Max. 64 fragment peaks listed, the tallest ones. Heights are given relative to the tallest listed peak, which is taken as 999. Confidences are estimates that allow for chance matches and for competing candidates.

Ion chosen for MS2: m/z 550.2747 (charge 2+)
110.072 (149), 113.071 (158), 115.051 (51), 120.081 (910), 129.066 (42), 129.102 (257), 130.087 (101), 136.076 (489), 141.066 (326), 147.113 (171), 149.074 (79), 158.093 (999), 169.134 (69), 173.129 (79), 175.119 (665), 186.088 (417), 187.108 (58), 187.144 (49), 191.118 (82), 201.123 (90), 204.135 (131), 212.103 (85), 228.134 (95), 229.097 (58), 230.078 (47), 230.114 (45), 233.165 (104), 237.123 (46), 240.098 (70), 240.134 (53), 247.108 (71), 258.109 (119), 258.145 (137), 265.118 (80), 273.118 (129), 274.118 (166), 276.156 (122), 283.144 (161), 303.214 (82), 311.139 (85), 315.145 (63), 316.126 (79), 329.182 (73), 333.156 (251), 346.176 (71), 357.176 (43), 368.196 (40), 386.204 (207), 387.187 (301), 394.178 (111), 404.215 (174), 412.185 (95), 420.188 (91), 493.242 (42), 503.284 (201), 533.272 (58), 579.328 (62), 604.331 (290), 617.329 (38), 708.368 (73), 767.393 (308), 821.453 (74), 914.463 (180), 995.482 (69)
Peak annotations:
- 147.113: y1 +K
- 276.156: y2 +E
- 404.215: y3 +Q
- 503.284: y4 +V
- 604.331: y5 +T
- 767.393: y6 +Y
- 914.463: y7 +F
- 186.088: b2 +NA
- 333.156: b3 +F
- 129.102: y1-H2O
- 130.087: y1-NH3
- 258.145: y2-H2O
- 386.204: y3-H2O
- 387.187: y3-NH3
- 315.145: b3-H2O
- 316.126: b3-NH3
- 158.093: a2
- 173.129: int. TV-CO
- 201.123: int. TV
- 228.134: int. VQ
- 230.114: int. QE-CO
- 237.123: int. YT-CO
- 240.098: int. QE-H2O
- 247.108: int. YT-H2O
- 258.109: int. QE
- 265.118: int. YT
- 283.144: int. FY-CO
- 311.139: int. FY
- 329.182: int. TVQ
- 357.176: int. VQE
- 394.178: int. FYT-H2O
- 412.185: int. FYT
- 120.081: imm F
- 136.076: imm Y
Matches:
  NAFYTVQEK: 0.99
Modifications: none; Error: +0.2 ppm; Explained intensity: 68%; Bond coverage: 7 of 8; Observed mass: 1098.535 Da

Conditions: Species listed for the study: Spodoptera frugiperda and Trichoplusia ni. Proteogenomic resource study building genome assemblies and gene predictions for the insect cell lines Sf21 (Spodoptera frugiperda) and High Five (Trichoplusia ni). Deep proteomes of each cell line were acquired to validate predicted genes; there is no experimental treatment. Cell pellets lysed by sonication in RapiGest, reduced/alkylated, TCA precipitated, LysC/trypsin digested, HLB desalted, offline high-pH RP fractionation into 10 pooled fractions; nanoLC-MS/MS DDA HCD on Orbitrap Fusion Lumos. Experimental condition: strain: Sf21; material: cells; extract: tryptic peptides, high pH reversed-phase prefractionated; method: MaxQuant Andromeda peak list, HCD FTMS. The peptides result from digestion with trypsin. Multiply charged fragments may be listed at their singly charged m/z, since the data were charge-deconvoluted.